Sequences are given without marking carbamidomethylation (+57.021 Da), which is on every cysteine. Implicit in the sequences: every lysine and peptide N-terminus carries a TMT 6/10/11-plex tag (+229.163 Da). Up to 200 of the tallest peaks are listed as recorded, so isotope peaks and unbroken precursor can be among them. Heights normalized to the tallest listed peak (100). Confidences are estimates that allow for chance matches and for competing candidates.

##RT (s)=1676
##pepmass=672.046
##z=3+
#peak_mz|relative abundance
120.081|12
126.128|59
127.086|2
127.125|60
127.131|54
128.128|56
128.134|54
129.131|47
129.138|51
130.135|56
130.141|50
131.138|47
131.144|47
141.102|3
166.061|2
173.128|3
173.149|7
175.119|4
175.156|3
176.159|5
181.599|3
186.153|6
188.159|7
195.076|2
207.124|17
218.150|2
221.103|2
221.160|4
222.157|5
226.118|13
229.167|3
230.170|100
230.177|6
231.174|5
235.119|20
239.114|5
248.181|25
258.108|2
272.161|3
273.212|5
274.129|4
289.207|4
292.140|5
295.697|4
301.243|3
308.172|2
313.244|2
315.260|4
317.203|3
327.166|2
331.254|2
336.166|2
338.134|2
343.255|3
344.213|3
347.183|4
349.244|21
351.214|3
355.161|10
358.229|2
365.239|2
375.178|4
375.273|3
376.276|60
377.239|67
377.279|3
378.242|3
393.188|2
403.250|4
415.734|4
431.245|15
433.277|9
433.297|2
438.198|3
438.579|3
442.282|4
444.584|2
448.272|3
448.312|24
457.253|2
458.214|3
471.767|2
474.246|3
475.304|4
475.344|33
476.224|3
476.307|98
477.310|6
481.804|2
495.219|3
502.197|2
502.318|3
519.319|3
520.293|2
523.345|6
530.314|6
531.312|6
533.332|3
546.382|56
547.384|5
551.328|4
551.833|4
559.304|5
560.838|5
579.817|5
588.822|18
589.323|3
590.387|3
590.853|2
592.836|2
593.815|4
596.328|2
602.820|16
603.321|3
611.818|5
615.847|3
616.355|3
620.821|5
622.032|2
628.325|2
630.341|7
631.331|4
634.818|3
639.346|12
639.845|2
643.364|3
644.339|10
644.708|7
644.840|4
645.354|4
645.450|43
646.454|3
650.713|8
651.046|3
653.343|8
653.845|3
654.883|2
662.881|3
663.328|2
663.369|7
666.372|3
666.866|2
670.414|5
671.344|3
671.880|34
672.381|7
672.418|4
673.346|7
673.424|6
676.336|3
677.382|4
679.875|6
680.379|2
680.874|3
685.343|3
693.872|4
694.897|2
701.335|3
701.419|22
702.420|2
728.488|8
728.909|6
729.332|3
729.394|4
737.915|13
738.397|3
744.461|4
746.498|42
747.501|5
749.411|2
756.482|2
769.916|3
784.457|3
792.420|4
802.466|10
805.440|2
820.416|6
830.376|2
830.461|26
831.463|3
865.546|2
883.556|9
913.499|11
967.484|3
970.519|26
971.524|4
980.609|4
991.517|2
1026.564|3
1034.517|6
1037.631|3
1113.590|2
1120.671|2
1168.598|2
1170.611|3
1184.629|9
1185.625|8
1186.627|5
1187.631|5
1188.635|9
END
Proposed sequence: FVPQEM(ox)GPHTVAVK (high)
Monoisotopic mass: 2013.1123 Da | Cleavages seen: 12 of 13
Peak labels:
immonium F: 120.08
reporter: 126.13
reporter: 127.13
reporter: 127.13
reporter: 128.13
reporter: 128.13
reporter: 129.13
reporter: 129.14
reporter: 130.14
reporter: 130.14
reporter: 131.14
reporter: 131.14
PH-28 internal: 207.12
HT-18 internal: 221.10
PQ internal: 226.12
cleaved tag: 230.17
cleaved tag+i: 231.17
PH internal: 235.12
HT internal: 239.11
QE internal: 258.11
TVA internal: 272.16
GPH internal: 292.14
PHT internal: 336.17
a1: 349.24
PQE internal: 355.16
y5-17(2+): 365.24
y1: 376.28
b1: 377.24
y1+i: 377.28
b1+i: 378.24
GPHT internal: 393.19
y6-18(2+): 433.28
y6(2+): 442.28
a2: 448.31
y2: 475.34
b2: 476.31
b2+i: 477.31
y7-18(2+): 481.80
PQEM(ox) internal: 502.20
y8(2+): 519.32
y3: 546.38
y3+i: 547.38
y9-64(2+): 560.84
y9(2+): 592.84
b9(2+): 634.82
y4: 645.45
y4+i: 646.45
precursor-64(3+): 650.71
precursor-64(3+)+i: 651.05
precursor-17(3+): 666.37
a4: 673.42
b10-18(2+): 676.34
b10(2+): 685.34
b4: 701.42
b4+i: 702.42
y5-18: 728.49
y12-64(2+): 737.92
y5: 746.50
y5+i: 747.50
y12(2+): 769.92
a5: 802.47
b5: 830.46
b5+i: 831.46
y6-18: 865.55
y6: 883.56
b6-64: 913.50
b7-64: 970.52
b7-64+i: 971.52
y7: 980.61
b7: 1034.52
y8: 1037.63
y9-64: 1120.67

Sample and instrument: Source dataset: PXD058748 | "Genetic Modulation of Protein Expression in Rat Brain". Sample origin: Rattus norvegicus. Conditions of this sample: material: whole brain. Enzyme used for proteolysis: trypsin. Acquisition: HCD on Orbitrap Fusion.